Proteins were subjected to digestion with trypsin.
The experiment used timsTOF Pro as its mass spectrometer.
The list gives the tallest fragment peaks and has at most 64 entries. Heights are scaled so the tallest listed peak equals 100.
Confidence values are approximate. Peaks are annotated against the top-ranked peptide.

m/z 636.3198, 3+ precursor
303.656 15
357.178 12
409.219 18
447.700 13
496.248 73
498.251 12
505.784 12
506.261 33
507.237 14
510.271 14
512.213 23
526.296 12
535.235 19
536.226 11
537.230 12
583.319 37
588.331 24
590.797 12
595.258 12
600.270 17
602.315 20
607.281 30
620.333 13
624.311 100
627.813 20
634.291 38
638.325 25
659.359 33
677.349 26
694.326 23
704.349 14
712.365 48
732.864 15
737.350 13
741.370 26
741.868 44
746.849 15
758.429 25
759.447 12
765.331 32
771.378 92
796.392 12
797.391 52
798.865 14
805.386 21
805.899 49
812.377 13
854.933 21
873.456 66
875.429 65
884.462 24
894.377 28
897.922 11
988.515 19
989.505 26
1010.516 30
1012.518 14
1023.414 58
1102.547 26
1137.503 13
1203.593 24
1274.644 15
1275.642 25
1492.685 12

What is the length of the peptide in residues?
It contains 17 residues.

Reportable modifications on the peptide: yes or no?
No reportable modification.

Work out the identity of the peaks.
875.429: y7+, 712.365: y6+, 583.319: y5+, 1102.547: y9+, 1203.593: y10+, 694.326: y12-H2O++, 805.386: b8+, 602.315: y10++, 988.515: y8+, 746.849: y13++, 1274.644: y11+, 704.349: b7+, 812.377: y14++, 526.296: y4+, 1492.685: y13+

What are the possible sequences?
IGLMSMATNLYEGHIEK 99%